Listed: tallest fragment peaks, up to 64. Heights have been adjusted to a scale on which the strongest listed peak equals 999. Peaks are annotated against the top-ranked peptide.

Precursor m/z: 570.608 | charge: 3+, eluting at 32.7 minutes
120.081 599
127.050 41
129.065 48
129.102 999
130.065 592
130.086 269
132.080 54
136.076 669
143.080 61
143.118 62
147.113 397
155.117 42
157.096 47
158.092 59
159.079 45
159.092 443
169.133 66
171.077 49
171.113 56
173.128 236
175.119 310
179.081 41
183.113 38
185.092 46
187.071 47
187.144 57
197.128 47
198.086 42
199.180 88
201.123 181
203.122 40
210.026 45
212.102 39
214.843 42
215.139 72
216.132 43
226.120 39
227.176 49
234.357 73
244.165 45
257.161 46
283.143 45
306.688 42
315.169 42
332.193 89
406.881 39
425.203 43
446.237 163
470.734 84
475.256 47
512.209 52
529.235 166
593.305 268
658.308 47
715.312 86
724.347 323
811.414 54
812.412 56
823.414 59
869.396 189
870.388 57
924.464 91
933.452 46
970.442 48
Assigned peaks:
- y1+ +K, 147.113
- y3+ +GQ, 332.193
- y4+ +N, 446.237
- y5+ +F, 593.305
- y6+ +M, 724.347
- y7+ +V, 823.414
- y8+ +T, 924.464
- b5+, 529.235
- b6+ +W, 715.312
- y1-H2O+, 129.102
- y1-NH3+, 130.086
- y2-H2O+, 257.161
- y3-NH3+, 315.169
- b3-NH3+, 283.143
- b5-NH3+, 512.209
- b8-H2O+, 869.396
- F immonium, 120.081
- W immonium, 159.092
Candidates, best first: {"KGNDNWATVMFNGQK": "99%"}
PTMs: none
Formula: C74H112N22O23S
Monoisotopic mass: 1708.7991 Da
Share of listed intensity explained: 52%
Protein match: Neutrophil cytosol factor 2 (NCF2, P19878)
Residues: 272-286
Species: Homo sapiens
Measured neutral mass: 1708.802 Da
Stretches of unproven order: K1-N5, G13-Q14

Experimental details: The sample comes from Homo sapiens. Sample details: material: lung tissue; clinical group: lung squamous cell carcinoma tumor; method: label-free LC-MS/MS, Q Exactive, basic reversed-phase fractionation; fraction: bRPLC fraction 03. The protein sample was treated with trypsin for digestion. The spectra were recorded with HCD fragmentation.